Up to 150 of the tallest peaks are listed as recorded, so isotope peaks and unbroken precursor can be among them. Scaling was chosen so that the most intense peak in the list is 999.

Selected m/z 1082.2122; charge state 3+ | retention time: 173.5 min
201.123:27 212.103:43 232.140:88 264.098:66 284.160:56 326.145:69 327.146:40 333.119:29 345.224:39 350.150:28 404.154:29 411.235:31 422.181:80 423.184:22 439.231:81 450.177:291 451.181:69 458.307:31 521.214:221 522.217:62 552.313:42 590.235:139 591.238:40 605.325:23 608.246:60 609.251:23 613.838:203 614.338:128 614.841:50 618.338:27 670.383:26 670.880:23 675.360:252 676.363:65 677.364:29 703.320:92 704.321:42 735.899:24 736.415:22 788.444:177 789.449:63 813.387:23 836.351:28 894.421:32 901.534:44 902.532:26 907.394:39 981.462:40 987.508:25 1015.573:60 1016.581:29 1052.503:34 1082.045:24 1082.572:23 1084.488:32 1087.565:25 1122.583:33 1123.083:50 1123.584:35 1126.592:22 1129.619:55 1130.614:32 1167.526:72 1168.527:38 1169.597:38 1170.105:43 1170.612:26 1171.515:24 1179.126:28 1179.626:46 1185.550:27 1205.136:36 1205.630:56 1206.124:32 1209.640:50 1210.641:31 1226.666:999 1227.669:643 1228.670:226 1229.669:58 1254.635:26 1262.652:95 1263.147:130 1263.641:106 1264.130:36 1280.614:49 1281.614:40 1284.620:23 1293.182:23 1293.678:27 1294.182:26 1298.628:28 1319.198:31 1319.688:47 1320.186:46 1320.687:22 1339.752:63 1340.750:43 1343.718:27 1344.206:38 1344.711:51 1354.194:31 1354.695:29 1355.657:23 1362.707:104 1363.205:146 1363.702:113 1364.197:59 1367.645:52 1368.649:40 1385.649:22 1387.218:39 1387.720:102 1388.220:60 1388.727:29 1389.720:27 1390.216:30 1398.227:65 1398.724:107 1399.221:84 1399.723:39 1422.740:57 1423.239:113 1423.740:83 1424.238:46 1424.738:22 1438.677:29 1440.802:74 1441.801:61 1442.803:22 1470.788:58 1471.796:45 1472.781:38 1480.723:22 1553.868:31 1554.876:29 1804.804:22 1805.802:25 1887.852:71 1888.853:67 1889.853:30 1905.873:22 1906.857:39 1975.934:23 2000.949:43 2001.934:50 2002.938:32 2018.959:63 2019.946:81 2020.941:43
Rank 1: (carb)-GYWASLDASTQTTHELTIPNNLIGC(cam)IIGR
P(correct): 0.99
Alternative assignments: nothing close
Formula: C141H222N40O46S
Precursor mass error: +5.1 ppm
Explained intensity: 76%
Backbone bonds with an ion: 20 of 28
Species: Homo sapiens
Precursor neutral mass: 3243.615 Da
Order taken from the database: G1-Y2, S9-E15, G28-R29
Peak identities:
ion	m/z
int(SL)	201.12
int(PN)	212.10
y2	232.14
b2	264.10
int(PNN)	326.15
y3	345.22
int(YW)	350.15
a3	422.18
a3 M+1	423.18
int(IPNN)	439.23
b3	450.18
b3 M+1	451.18
y4	458.31
b4	521.21
b4 M+1	522.22
int(PNNLI)	552.31
b5-H2O	590.24
b5-H2O M+1	591.24
y11-NH3++	605.33
b5	608.25
b5 M+1	609.25
y11++	613.84
y11++ M+1	614.34
y11++ M+2	614.84
y5	618.34
y12++	670.38
y12++ M+1	670.88
y6	675.36
y6 M+1	676.36
y6 M+2	677.36
b6-H2O	703.32
b6-H2O M+1	704.32
y7	788.44
y7 M+1	789.45
b7	836.35
y8	901.53
y8 M+1	902.53
b8	907.39
y9	1015.57
y9 M+1	1016.58
y10	1129.62
y10 M+1	1130.61
y21++	1169.60
y21++ M+1	1170.11
y21++ M+2	1170.61
y22++	1205.14
y22++ M+1	1205.63
y22++ M+2	1206.12
y11-NH3	1209.64
y11-NH3 M+1	1210.64
y11	1226.67
y11 M+1	1227.67
y11 M+2	1228.67
y11 M+3	1229.67
y23++	1262.65
y23++ M+1	1263.15
y23++ M+2	1263.64
y24++	1319.20
y24++ M+1	1319.69
y24++ M+2	1320.19
y24++ M+3	1320.69
y12	1339.75
y12 M+1	1340.75
y25-NH3++	1354.19
y25-NH3++ M+1	1354.70
y25++	1362.71
y25++ M+1	1363.21
y25++ M+2	1363.70
y25++ M+3	1364.20
b25-NH3++	1385.65
y26++	1398.23
y26++ M+1	1398.72
y26++ M+2	1399.22
y26++ M+3	1399.72
y13	1440.80
y13 M+1	1441.80
y13 M+2	1442.80
y14	1553.87
y14 M+1	1554.88
b16	1804.80
b16 M+1	1805.80
b17-H2O	1887.85
b17-H2O M+1	1888.85
b17-H2O M+2	1889.85
b17	1905.87
b18-H2O	2000.95
b18	2018.96
b18 M+1	2019.95
b18 M+2	2020.94

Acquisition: The sample was obtained from Homo sapiens. Experimental condition: run type: fraction series; material: cell lysate tryptic digest; method: 2D SCX-RP UHPLC-MS/MS, long gradients; fraction: SCX 50 mM salt step. The proteins were cleaved with trypsin. Fragmentation mode: HCD.